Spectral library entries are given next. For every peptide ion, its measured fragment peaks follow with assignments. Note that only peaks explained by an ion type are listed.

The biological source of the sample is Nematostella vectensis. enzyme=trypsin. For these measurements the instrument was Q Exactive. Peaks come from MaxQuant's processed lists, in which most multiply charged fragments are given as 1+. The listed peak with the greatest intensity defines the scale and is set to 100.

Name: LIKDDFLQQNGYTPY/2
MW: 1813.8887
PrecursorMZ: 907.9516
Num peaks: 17
136.076 17 imm Y
171.113 3 int(TP-CO)
182.081 2 y1
199.108 5 int(TP)
199.181 7 a2
242.151 2 int(LQ)
279.134 100 y2
335.135 2 int(NGY)
378.129 2 int(DDF)
380.181 14 y3
585.319 1 b5
732.391 2 b6
845.476 2 b7
899.432 2 p-NH3(2+)
1418.697 2 b12-NH3
1519.750 2 b13-NH3
1536.780 5 b13
Confidence in the match: high, 99%